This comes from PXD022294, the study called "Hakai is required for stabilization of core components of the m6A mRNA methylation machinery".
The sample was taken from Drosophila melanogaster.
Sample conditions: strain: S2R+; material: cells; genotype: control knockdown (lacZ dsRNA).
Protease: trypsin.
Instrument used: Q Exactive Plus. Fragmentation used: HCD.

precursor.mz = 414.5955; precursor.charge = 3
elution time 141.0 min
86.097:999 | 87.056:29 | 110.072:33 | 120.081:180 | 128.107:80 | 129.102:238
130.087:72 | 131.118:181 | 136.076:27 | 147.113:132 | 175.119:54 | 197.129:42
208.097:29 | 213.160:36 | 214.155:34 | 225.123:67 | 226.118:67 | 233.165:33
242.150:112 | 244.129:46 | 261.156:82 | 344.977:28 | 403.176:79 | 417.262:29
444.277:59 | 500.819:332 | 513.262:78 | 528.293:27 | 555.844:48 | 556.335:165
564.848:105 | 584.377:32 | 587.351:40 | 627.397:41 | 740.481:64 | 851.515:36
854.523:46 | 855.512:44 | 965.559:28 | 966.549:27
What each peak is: y1 = 147.113, y2 = 261.156, y5 = 584.377, y6 = 740.481, y7^2+ = 444.277, y8^2+ = 500.819, y9^2+ = 564.848, b2 = 242.150, y1-H2O = 129.102, y1-NH3 = 130.087, y2-NH3 = 244.129, y9-NH3^2+ = 556.335, b2-NH3 = 225.123, b7-NH3 = 851.515, a2 = 214.155, internal LFR = 417.262, imm L/I = 86.097, imm N = 87.056, imm F = 120.081
Assignment: LQLFRPLLNK
Probability correct: 0.99
Competing matches: none in contention
Bond coverage: 7 of 9
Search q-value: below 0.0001
Source protein: Ubiquitin carboxyl-terminal hydrolase puf (puf, Q9VC56)
Residues: 2533-2542
Species: Drosophila melanogaster
Observed mass: 1240.765 Da
Order not fixed by the main ion series: P6-L8